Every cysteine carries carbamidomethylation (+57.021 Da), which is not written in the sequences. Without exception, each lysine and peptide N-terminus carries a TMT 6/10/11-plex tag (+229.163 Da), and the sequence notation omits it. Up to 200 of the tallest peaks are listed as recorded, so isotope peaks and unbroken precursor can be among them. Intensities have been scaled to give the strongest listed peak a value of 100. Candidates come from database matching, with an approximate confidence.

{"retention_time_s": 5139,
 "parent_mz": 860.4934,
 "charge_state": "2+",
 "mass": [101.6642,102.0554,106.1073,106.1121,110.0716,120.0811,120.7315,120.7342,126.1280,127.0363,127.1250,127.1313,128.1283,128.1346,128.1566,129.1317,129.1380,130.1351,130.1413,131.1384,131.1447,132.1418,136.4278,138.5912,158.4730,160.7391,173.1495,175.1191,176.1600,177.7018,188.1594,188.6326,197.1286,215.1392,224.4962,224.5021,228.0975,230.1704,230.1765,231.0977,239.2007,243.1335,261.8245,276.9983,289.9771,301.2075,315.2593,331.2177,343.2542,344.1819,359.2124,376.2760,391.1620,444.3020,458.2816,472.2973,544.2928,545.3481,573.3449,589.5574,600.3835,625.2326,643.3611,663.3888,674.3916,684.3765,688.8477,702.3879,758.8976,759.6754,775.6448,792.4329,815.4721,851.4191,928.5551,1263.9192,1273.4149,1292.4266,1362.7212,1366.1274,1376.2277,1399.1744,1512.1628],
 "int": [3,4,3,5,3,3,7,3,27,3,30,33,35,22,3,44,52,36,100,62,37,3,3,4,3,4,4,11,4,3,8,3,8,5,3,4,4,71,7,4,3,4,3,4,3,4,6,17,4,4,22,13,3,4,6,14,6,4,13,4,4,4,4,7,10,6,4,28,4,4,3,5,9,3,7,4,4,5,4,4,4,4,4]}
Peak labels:
376.2760: y_1
663.3888: y_4
792.4329: y_5
359.2124: b_1
472.2973: b_2
573.3449: b_3
702.3879: b_4
815.4721: b_5
928.5551: b_6
684.3765: b_4-18
331.2177: a_1
444.3020: a_2
545.3481: a_3
674.3916: a_4
344.1819: internal LTE
102.0554: imm. E
230.1704: intact tag
126.1280: tag reporter
127.1250: tag reporter
127.1313: tag reporter
128.1283: tag reporter
128.1346: tag reporter
129.1317: tag reporter
129.1380: tag reporter
130.1351: tag reporter
130.1413: tag reporter
131.1384: tag reporter
131.1447: tag reporter
132.1418: tag reporter 13C
ID: ELTELLEASEK - confident, 99%
Modifications: only the fixed ones
Elemental formula: C70[13C]8H132N14[15N]2O26
Calculated mass: 1718.9708 Da
Intensity explained: 76%
Order taken from the database: A8-E10

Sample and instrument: The sample was obtained from Drosophila melanogaster. Sample conditions: material: whole embryos; time: 3-5 h after egg laying (post-MZT); extract: iPOND streptavidin pull-down of EdU-labelled nascent chromatin; multiplexed conditions: EdU pulse and thymidine chase replicates. Protease: trypsin. Note that fragmentation was by HCD.